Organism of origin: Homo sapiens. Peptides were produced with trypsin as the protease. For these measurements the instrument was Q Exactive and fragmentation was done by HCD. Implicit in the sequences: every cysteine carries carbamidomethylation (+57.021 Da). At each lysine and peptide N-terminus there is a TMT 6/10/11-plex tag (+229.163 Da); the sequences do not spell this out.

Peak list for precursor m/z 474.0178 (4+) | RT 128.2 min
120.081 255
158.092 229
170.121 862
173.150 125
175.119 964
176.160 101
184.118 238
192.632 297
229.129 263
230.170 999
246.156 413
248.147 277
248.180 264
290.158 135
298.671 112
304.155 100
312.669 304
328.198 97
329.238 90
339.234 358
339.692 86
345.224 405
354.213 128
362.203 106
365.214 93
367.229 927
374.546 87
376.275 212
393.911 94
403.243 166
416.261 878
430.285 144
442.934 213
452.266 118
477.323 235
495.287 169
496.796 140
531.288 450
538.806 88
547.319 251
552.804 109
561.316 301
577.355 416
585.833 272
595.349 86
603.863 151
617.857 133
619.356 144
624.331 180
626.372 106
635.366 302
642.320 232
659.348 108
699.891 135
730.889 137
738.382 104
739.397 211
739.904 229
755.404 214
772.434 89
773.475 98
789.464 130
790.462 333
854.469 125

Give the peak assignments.
y1-NH3 = 158.092; y1 = 175.119; b1(2+) = 184.118; y2-NH3 = 229.129; tag ion = 230.170; y2 = 246.156; b2(2+) = 248.147; b3-NH3(2+) = 304.155; b3(2+) = 312.669; y3-NH3 = 328.198; a1 = 339.234; y3 = 345.224; b4(2+) = 362.203; b1 = 367.229; b7(3+) = 374.546; y4 = 416.261; b2 = 495.287; b6(2+) = 496.796; y5 = 531.288; b7-NH3(2+) = 552.804; b7(2+) = 561.316; y10(2+) = 585.833; b8(2+) = 617.857; b3 = 624.331; y11(2+) = 635.366; y6-NH3 = 642.320; y6 = 659.348; y12(2+) = 699.891; b10-NH3(2+) = 730.889; b10(2+) = 739.397; b10(2+) iso1 = 739.904; y7-NH3 = 755.404; y7 = 772.434

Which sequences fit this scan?
HQEVLREIQDAVAR (99%)

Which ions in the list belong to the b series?
b1, b2, b3, b4, b6, b7, b8 and b10.

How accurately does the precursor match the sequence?
Error in ppm: -0.5 (calculated m/z 474.0181).

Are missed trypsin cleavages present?
1; cleavage was missed after R6.

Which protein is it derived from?
Antigen peptide transporter 2 (TAP2, Q03519), residues 314 to 327.